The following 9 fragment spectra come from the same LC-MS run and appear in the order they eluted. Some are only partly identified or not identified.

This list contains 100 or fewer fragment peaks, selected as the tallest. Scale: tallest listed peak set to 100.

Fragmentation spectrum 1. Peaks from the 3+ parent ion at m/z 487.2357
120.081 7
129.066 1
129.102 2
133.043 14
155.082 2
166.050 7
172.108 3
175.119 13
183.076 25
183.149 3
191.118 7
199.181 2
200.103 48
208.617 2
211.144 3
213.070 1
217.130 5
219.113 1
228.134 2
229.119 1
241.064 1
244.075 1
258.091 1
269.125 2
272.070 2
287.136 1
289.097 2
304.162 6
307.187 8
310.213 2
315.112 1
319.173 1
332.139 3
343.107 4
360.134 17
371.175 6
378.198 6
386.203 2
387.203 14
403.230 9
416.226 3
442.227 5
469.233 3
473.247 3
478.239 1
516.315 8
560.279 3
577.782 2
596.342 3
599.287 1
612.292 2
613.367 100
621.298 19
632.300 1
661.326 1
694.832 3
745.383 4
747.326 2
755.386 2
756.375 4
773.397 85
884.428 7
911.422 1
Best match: AFSSRSYTSGPGSR
How sure: confident, 99%
Could also be: none
Bonds covered: 10 of 13
Peak assignments: 200.103 [y4-NH3^2]; 621.298 [y12^2]; 175.119 [y1]; 120.081 [Imm-F]; 191.118 [a2]; 560.279 [y6]; 694.832 [y13^2]; 416.226 [y4]; 473.247 [y5]; 612.292 [y12-H2O^2]; 208.617 [y4^2]; 577.782 [y11^2]; 661.326 [y7]; 319.173 [y3]; 219.113 [b2]; 911.422 [y9]; 478.239 [int. FSSR]
Further peaks fit a co-eluting peptide: AQC[+57.0215]PIVER/2 at m/z 486.75, with 304.162 [y2]; 360.134 [b3]; 403.230 [y3]; 516.315 [y4]; 613.367 [y5]; 773.397 [y6]

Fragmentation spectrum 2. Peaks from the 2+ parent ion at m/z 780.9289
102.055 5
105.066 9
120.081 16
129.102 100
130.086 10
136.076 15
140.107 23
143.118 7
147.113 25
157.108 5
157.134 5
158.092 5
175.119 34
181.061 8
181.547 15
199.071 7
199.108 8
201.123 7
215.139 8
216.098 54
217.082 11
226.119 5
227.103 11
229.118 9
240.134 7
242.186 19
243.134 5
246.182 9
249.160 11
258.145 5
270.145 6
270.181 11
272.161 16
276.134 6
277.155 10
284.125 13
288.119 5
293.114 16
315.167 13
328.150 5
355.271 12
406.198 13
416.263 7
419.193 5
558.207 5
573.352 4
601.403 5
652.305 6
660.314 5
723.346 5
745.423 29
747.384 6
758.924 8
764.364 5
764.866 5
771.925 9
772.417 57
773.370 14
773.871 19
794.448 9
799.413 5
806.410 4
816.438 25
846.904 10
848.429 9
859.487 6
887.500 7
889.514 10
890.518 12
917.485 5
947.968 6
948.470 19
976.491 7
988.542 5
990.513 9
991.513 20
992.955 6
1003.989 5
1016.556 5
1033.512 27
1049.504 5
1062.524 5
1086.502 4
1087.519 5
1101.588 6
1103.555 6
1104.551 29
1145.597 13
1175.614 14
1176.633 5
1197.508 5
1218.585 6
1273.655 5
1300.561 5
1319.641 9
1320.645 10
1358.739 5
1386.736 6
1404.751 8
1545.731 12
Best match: RGFVLQDTVEQLR
How sure: confident, 99%
Could also be: none
Bonds covered: 9 of 12
Peak assignments: 772.417 [precursor-NH3^2]; 175.119 [y1]; 745.423 [y6]; 816.438 [b7]; 120.081 [Imm-F]; 1145.597 [b10]; 771.925 [precursor-H2O^2]; 1404.751 [y12]; 416.263 [y3]; 1386.736 [b12]; 1101.588 [y9]; 157.108 [y1-H2O]; 917.485 [b8]; 1358.739 [a12]; 1273.655 [b11]; 158.092 [y1-NH3]; 799.413 [b7-NH3]; 1016.556 [b9]; 102.055 [Imm-E]; 573.352 [b5]
Further peaks fit a co-eluting peptide: GLSEAAGQTAQMLER/2 at m/z 781.39, with 258.145 [b3]; 747.384 [y6]; 848.429 [y7]; 976.491 [y8]; 1033.512 [y9]; 1104.551 [y10]

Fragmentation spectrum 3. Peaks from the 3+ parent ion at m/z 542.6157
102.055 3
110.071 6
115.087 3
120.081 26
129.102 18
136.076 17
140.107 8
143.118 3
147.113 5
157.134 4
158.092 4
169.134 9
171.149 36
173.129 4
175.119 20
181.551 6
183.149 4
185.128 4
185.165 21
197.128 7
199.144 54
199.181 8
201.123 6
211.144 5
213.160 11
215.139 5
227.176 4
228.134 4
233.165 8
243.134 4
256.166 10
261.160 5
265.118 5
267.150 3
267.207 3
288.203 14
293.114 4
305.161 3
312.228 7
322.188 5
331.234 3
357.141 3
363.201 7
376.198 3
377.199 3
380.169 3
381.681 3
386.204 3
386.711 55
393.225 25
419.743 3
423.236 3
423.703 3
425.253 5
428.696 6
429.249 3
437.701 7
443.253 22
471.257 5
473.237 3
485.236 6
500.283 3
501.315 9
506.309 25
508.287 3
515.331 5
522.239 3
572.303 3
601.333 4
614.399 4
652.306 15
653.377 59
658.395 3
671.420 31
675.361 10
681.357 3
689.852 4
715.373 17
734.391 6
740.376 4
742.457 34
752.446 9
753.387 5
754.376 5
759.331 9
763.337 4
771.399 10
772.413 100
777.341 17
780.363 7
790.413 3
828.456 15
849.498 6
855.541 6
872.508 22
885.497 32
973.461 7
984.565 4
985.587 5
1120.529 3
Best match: YEKPDGSPVFIAFR
How sure: confident, 99%
Could also be: none
Bonds covered: 8 of 13
Peak assignments: 653.377 [y5]; 120.081 [Imm-F]; 393.225 [y3]; 506.309 [y4]; 175.119 [y1]; 777.341 [b7]; 136.076 [Imm-Y]; 759.331 [b7-H2O]; 752.446 [y6]; 437.701 [b8^2]; 973.461 [b9]; 849.498 [y7]; 428.696 [b8-H2O^2]; 425.253 [y7^2]; 322.188 [y2]; 265.118 [a2]; 293.114 [b2]; 158.092 [y1-NH3]; 380.169 [b7-H2O^2]; 357.141 [int. PDGS]; 102.055 [Imm-E]; 305.161 [y2-NH3]; 376.198 [y3-NH3]; 1120.529 [b10]
Further peaks fit a co-eluting peptide: VVLPC[+57.0215]NLLR/2 at m/z 542.32, with 199.144 [b2]; 288.203 [y2]; 312.228 [b3]; 515.331 [y4]; 675.361 [y5]; 772.413 [y6]; 885.497 [y7]; 984.565 [y8]

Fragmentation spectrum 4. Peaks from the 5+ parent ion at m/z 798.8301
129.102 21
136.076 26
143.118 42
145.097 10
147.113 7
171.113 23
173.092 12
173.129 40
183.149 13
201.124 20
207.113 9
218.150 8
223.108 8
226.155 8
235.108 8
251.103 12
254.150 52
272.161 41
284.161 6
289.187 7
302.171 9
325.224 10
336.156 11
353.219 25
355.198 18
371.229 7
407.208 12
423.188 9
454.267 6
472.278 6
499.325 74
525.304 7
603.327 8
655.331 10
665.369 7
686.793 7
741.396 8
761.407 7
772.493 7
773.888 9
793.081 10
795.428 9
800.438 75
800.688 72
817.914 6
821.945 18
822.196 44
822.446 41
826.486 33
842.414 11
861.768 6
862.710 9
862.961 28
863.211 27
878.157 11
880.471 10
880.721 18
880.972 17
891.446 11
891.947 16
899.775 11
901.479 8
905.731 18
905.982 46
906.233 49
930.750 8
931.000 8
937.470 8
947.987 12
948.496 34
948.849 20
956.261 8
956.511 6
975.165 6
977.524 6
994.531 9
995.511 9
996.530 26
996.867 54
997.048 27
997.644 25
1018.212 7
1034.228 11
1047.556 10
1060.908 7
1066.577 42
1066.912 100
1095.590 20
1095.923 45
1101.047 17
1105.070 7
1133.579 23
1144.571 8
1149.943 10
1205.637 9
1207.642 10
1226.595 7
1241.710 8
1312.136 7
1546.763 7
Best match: GITVTAYSPLGSPDRPWAKPEDPSLLEDPKIKEIAAK
How sure: confident, 99%
Could also be: none
Bonds covered: 18 of 36
Peak assignments: 1066.912 [y29^3 M+1]; 499.325 [y9^2]; 996.867 [y27^3 M+1]; 254.150 [b3-H2O]; 1095.923 [y30^3 M+1]; 1066.577 [y29^3]; 143.118 [a2]; 272.161 [b3]; 826.486 [y15^2]; 997.048 [y18^2]; 136.076 [Imm-Y]; 996.530 [y27^3]; 353.219 [b4-H2O]; 997.644 [y9]; 171.113 [b2]; 129.102 [y1-H2O]; 201.124 [y2-NH3]; 1095.590 [y30^3]; 355.198 [int. KPE]; 891.947 [b17-NH3^2 M+1]; 336.156 [int. TAY]; 1034.228 [y28^3]; 891.446 [b17-NH3^2]; 145.097 [y3^2]; 1149.943 [y31^3]; 655.331 [int. PSLLED]; 423.188 [int. TAYS]; 795.428 [precursor-NH3^5]; 302.171 [int. TVT]; 1241.710 [y11]; 218.150 [y2]; 525.304 [b6-H2O]; 772.493 [y7]; 147.113 [y1]; 371.229 [b4]; 289.187 [y3]; 454.267 [b5-H2O]; 977.524 [y26^3]; 472.278 [b5]; 284.161 [int. TVT-H2O]

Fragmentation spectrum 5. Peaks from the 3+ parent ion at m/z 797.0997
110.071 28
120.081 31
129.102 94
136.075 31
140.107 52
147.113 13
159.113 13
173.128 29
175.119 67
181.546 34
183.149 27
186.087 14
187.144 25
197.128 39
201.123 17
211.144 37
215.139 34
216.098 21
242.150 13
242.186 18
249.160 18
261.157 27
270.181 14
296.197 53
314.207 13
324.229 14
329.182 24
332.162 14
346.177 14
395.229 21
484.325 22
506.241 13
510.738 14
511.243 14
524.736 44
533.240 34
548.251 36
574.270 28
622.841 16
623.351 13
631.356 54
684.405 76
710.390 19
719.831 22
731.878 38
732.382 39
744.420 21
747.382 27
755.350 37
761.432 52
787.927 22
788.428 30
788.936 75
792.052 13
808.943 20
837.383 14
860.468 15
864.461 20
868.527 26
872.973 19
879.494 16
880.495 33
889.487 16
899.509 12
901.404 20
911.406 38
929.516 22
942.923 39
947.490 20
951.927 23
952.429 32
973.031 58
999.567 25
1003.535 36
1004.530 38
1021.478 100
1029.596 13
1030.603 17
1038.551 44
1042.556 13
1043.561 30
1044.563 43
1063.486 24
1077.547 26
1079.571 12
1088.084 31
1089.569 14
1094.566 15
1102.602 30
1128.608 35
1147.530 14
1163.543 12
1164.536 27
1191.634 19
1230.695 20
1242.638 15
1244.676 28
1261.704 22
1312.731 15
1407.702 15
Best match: LTVMSLQESGLKVNQPASFAIR
How sure: confident, 99%
Could also be: none
Bonds covered: 13 of 21
Peak assignments: 175.119 [y1]; 973.031 [y18^2]; 296.197 [b3-H2O]; 761.432 [y7]; 1038.551 [y19^2]; 197.128 [b2-H2O]; 1004.530 [y9 M+1]; 1003.535 [y9]; 215.139 [b2]; 120.081 [Imm-F]; 1088.084 [y20^2]; 1102.602 [y10]; 187.144 [a2]; 329.182 [int. SLQ]; 929.516 [y17^2]; 744.420 [y14^2]; 1230.695 [y11]; 864.461 [y16-NH3^2]; 808.943 [y15^2]; 872.973 [y16^2]; 889.487 [y8]; 332.162 [int. TVM]; 314.207 [b3]; 1042.556 [b20-H2O^2]; 1079.571 [y20-NH3^2]

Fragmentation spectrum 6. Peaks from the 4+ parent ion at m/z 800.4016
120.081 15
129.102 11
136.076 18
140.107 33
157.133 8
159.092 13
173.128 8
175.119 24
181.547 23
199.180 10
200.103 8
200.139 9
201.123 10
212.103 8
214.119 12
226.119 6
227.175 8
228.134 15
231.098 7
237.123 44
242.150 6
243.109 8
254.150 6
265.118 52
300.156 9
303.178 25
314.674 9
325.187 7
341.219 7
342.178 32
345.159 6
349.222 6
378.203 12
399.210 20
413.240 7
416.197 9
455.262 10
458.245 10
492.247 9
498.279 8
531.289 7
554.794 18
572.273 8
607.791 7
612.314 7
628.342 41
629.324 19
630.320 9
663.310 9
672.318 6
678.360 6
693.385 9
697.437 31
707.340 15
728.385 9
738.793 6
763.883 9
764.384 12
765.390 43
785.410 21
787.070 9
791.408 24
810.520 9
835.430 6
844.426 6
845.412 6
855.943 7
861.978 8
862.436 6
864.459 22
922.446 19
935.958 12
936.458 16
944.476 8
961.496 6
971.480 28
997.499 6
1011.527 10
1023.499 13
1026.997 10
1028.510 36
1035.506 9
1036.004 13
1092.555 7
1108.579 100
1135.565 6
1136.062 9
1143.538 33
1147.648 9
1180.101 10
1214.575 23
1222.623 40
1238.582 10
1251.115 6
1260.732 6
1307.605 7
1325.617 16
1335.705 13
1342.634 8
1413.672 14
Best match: VNQIGSVTEAIQAC[+57.0215]KLAQENGW[+15.9949]GVMVSHR
How sure: probable, 90%
Could also be: none
Bonds covered: 11 of 28
Peak assignments: 342.178 [b3]; 791.408 [b15-H2O^2]; 175.119 [y1]; 785.410 [y7]; 399.210 [y3]; 629.324 [y5]; 159.092 [Imm-W]; 214.119 [b2]; 455.262 [b4]; 1136.062 [y20^2]; 728.385 [y6]; 1342.634 [b25-NH3^2]; 498.279 [y4]; 1251.115 [y22^2]

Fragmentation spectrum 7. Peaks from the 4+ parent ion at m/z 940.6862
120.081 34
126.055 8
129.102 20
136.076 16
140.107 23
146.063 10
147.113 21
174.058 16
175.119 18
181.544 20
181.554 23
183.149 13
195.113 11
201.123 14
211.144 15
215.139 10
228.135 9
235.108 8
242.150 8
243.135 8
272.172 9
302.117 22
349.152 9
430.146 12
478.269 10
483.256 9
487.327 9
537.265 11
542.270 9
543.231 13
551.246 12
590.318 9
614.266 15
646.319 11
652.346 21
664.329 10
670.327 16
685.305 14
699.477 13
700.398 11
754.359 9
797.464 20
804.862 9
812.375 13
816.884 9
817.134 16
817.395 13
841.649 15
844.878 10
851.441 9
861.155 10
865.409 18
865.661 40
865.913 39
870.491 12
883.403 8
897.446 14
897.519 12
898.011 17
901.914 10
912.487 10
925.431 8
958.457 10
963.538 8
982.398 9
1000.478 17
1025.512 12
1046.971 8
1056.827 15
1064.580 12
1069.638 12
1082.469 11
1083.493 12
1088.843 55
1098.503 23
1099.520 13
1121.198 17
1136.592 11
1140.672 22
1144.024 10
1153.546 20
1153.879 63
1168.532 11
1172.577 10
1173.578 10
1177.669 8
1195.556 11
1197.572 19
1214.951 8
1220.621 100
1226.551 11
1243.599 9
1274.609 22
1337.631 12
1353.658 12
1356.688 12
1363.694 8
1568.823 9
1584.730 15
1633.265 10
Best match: [+42.0106]-MQPPPPGPLGDC[+57.0215]LRDWEDLQQDFQNIQETHR
How sure: probable, 90%
Could also be: none
Bonds covered: 10 of 30
Peak assignments: 1153.879 [y29^3 M+1]; 1088.843 [y27^3]; 865.661 [y29^4 M+1]; 865.913 [y29^4 M+2]; 120.081 [Imm-F]; 302.117 [b2]; 1153.546 [y29^3]; 865.409 [y29^4]; 175.119 [y1]; 1121.198 [y28^3]; 670.327 [y5]; 174.058 [b1]; 897.446 [y7]; 1025.512 [y8]; 1173.578 [y9 M+1]; 1172.577 [y9]; 146.063 [a1]; 542.270 [y4]
Further peaks fit a co-eluting peptide: DIDKAITISSALQAGTVWVNC[+57.0215]YGVVSAQC[+57.0215]PFGGFK/4 at m/z 940.72, with 147.113 [y1]; 652.346 [y6]; 812.375 [y7]; 870.491 [b8]; 1098.503 [y10]; 1197.572 [y11]; 1353.658 [y13]

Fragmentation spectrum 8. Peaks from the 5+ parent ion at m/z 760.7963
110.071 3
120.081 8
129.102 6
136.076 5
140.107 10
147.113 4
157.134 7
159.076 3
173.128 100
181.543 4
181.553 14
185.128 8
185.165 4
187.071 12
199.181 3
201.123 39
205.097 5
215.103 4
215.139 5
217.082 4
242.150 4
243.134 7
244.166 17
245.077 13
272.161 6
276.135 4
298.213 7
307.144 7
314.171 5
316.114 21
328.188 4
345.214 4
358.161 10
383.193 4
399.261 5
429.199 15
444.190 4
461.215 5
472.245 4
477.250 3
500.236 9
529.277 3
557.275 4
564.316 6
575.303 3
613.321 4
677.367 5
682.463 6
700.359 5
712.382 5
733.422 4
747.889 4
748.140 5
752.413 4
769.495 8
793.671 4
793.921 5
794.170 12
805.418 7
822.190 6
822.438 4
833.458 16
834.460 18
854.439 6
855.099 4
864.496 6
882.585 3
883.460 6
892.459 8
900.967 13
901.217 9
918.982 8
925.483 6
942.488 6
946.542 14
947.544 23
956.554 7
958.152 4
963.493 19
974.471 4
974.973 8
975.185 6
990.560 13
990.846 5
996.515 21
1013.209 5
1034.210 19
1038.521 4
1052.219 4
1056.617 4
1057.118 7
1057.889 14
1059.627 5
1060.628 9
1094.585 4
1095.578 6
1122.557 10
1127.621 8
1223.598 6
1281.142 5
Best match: SLADELALVDVLEDKLKGEMM[+15.9949]DLQHGSLFLQTPK
How sure: possible, 45%
Could also be: SLADELALVDVLEDKLKGEM[+15.9949]MDLQHGSLFLQTPK (possible, 45%)
Too few site-determining ions to place the modification firmly.
Peak assignments for the first candidate: 173.128 [a2]; 201.123 [b2]; 316.114 [int. ADE]; 996.515 [y26^3]; 963.493 [y25^3]; 1034.210 [y27^3]; 244.166 [y2]; 429.199 [int. LADE]; 1057.889 [y28^3]; 990.560 [y9]; 358.161 [int. DEL]; 974.973 [y17^2 M+1]; 120.081 [Imm-F]; 1127.621 [y10]; 298.213 [int. LAL]; 1095.578 [y29^3]; 854.439 [y22^3]; 564.316 [y10^2]; 272.161 [b3]; 129.102 [y1-H2O]; 700.359 [b7]; 1281.142 [y22^2]; 314.171 [int. ELA]; 345.214 [y3]; 328.188 [y3-NH3]; 147.113 [y1]; 974.471 [y17^2]; 733.422 [y6]; 1038.521 [y18^2]; 110.071 [Imm-H]
Further peaks fit a co-eluting peptide: FGANAILGVSLAVC[+57.0215]K/2 at m/z 760.42, with 205.097 [b2]; 276.135 [b3]; 307.144 [y2]; 461.215 [b5]; 477.250 [y4]; 677.367 [y6]; 833.458 [y8]; 946.542 [y9]; 1059.627 [y10]

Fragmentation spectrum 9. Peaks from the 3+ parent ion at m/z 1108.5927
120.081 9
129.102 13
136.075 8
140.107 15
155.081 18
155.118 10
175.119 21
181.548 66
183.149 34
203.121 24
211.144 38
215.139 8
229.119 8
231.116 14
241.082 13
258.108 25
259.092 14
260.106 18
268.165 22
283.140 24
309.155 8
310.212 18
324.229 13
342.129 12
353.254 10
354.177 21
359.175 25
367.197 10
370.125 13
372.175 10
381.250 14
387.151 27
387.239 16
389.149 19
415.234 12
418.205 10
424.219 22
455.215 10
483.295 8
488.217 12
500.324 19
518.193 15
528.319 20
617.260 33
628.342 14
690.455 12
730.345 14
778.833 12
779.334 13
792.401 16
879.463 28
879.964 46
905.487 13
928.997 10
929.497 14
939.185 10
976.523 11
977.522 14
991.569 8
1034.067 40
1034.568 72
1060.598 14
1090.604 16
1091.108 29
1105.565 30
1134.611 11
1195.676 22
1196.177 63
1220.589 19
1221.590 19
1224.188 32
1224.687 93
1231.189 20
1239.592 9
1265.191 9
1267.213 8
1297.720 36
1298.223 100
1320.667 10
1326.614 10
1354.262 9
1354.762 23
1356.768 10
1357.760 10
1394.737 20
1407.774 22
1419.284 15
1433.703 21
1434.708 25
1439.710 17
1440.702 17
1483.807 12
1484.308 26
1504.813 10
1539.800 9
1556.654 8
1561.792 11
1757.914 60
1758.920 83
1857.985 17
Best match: VMQEEIFGPILPIVPVKNVDEAINFINER
How sure: confident, 99%
Could also be: none
Bonds covered: 20 of 28
Peak assignments: 1298.223 [y23^2 M+1]; 1758.920 [y15 M+1]; 1034.568 [y18^2 M+1]; 1757.914 [y15]; 879.964 [y15^2 M+1]; 1034.067 [y18^2]; 1297.720 [y23^2]; 617.260 [b5]; 1224.188 [y22^2]; 1105.565 [y9]; 1091.108 [y19^2 M+1]; 879.463 [y15^2]; 387.151 [int. QEE]; 1434.708 [y12 M+1]; 359.175 [b3]; 203.121 [a2]; 1354.762 [y24^2 M+1]; 268.165 [int. GPI]; 1195.676 [y21^2]; 175.119 [y1]; 1433.703 [y12]; 1221.590 [y10 M+1]; 1220.589 [y10]; 389.149 [int. MQE]; 310.212 [int. PIV]; 792.401 [y6]; 1090.604 [y19^2]; 518.193 [int. MQEE]; 929.497 [y16^2 M+1]; 730.345 [b6]; 231.116 [b2]; 381.250 [int. GPIL]; 324.229 [int. PIL]; 905.487 [y7]; 488.217 [b4]; 415.234 [int. IFGP]; 1561.792 [y13]; 976.523 [y8]; 372.175 [int. EEI]; 418.205 [y3]; 928.997 [y16^2]; 120.081 [Imm-F]; 1354.262 [y24^2]

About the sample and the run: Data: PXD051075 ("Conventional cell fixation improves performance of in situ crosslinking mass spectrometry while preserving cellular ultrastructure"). The study's record names Escherichia coli and Homo sapiens. Live, formaldehyde-fixed or fixed+permeabilized A549 cells labeled with 1 mM NHS ester for 30 min, Tris-quenched, formaldehyde reversed by boiling, SP3 cleanup, trypsin digest, C18 ZipTip; nanoLC C18 50 cm, Orbitrap Eclipse DDA stepped HCD. Experimental condition: strain: A549; material: cells; treatment: no fixation; dose: 1 mM labeling reagent; time: 30 min labeling; medium: Ham's F-12K with 10% FBS. Digestion was done with trypsin. Measured on Orbitrap Eclipse (HCD).